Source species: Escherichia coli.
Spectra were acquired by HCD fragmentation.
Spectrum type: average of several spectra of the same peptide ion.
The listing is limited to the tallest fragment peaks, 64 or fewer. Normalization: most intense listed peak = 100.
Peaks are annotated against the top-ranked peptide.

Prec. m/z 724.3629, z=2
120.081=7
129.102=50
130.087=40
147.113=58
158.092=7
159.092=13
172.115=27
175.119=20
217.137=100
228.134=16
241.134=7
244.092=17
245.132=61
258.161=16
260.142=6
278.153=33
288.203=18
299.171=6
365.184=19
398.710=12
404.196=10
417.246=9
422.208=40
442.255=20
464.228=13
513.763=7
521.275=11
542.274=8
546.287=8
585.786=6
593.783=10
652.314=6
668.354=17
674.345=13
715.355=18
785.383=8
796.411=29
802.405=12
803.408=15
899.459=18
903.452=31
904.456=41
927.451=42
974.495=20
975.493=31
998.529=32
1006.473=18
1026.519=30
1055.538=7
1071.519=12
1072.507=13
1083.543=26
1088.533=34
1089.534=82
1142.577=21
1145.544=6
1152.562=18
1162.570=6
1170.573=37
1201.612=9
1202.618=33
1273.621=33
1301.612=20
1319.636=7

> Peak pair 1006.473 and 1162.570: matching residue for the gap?
The interval measures 156.097 and matches arginine (R), residue mass 156.101.

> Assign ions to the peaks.
147.113	y1 +K
278.153	y2 +M
365.184	y3 +S
422.208	y4 +G
521.275	y5 +V
652.314	y6 +M
1006.473	y9 +PEQ
1162.570	y10 +R
442.255	b3 +WVR
668.354	b5 +PE
796.411	b6 +Q
398.710	b6^2+
927.451	b7 +M
464.228	b7^2+
1026.519	b8 +V
513.763	b8^2+
1083.543	b9 +G
542.274	b9^2+
1170.573	b10 +S
585.786	b10^2+
1301.612	b11 +M
129.102	y1-18
130.087	y1-17
260.142	y2-18
404.196	y4-18
1145.544	y10-17
1152.562	b10-18
258.161	a2
899.459	a7
998.529	a8
1055.538	a9
1142.577	a10
1273.621	a11
715.355	precursor-18^2+
159.092	imm. W

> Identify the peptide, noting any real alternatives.
WVRPEQMVGSMK (99%)

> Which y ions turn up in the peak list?
y1, y2, y3, y4, y5, y6, y9 and y10.

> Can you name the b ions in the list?
b3, b5, b6, b7, b8, b9, b10 and b11.